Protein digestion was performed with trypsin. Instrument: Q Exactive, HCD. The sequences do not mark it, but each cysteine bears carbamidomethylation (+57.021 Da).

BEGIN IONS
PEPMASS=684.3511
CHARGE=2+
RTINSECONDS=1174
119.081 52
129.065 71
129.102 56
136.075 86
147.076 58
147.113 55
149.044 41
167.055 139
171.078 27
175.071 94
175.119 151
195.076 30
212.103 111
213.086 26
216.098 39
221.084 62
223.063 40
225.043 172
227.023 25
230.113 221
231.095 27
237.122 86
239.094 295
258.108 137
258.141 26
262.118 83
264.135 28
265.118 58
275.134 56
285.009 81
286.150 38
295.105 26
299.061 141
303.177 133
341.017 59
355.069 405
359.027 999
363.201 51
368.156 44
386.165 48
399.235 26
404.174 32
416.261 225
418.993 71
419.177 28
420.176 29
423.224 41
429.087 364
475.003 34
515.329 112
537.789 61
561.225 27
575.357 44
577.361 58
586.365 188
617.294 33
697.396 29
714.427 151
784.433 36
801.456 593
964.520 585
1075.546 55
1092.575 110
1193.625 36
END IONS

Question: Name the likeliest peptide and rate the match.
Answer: SSTQYSQAVIQR (0.99)

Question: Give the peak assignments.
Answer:
imm(Y)	136.08
a2	147.08
b2	175.07
y1	175.12
internal TQ-H2O	212.10
internal SQ	216.10
internal TQ	230.11
b3-H2O	258.11
y2-NH3	286.15
y2	303.18
b4-H2O	386.17
y3-NH3	399.24
b4	404.17
y3	416.26
y4	515.33
y9-H2O++	537.79
y5	586.37
y6-NH3	697.40
y6	714.43
y7-NH3	784.43
y7	801.46
y8	964.52
y9-NH3	1075.55
y9	1092.58
y10	1193.63

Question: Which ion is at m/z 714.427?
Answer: m/z 714.427 = y6; the last 6 residues (QAVIQR), charge 1+.

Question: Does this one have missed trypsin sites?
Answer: None were missed.